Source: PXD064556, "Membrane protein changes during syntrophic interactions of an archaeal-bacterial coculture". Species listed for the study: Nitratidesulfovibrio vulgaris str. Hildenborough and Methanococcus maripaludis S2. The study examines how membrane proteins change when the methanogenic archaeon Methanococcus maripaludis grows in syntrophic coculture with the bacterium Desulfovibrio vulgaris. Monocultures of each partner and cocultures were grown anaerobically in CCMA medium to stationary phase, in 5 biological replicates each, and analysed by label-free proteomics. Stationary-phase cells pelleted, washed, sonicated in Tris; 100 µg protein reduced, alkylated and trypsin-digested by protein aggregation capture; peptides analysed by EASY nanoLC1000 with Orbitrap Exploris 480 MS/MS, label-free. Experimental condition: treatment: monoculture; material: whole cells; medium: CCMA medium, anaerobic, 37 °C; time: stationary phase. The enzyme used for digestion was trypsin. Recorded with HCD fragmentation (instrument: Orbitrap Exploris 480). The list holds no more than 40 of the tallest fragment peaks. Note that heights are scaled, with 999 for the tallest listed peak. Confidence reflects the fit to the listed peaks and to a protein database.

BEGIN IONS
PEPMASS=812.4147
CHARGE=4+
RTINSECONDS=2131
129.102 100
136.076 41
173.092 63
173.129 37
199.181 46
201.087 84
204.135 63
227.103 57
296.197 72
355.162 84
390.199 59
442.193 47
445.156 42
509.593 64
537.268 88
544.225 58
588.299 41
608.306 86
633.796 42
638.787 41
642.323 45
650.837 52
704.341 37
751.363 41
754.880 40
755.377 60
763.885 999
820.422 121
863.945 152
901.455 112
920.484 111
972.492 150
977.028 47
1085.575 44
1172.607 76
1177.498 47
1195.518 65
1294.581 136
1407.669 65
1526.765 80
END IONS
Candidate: AEEDVYKTGDSVLISIPEQSIAGHVAFGEGK
Confidence: firm, 99%
Modifications: none; Formula: C143H224N36O50; Precursor mass error: +6.3 ppm; Protein match: Small ribosomal subunit protein eS4 (rps4e, P62428); Position in protein: 156-186; Organism: Methanococcus maripaludis; Residues the ladder does not order: A1-E2, E3-D4, Y6-S11, P17-E18, G23-V25, G28-E29, G30-K31
Peak assignments: 763.885: y15(2+), 863.945: y17(2+), 972.492: y10, 1294.581: b12, 820.422: y16(2+), 901.455: y9, 920.484: y18(2+), 129.102: y1-H2O, 537.268: y5, 608.306: y6, 355.162: PEQ internal, 201.087: b2, 1526.765: y15, 1172.607: y12, 1195.518: b11, 1407.669: b13, 509.593: y15(3+), 173.092: a2, 204.135: y2, 755.377: y15-NH3(2+), 390.199: y4, 544.225: b5, 227.103: PE internal, 650.837: y13(2+), 977.028: y19(2+), 1177.498: b11-H2O, 442.193: PEQS internal, 642.323: y13-NH3(2+), 1085.575: y11, 445.156: b4, 638.787: b12-H2O(2+), 136.076: Y immonium, 754.880: y15-H2O(2+), 704.341: b13(2+)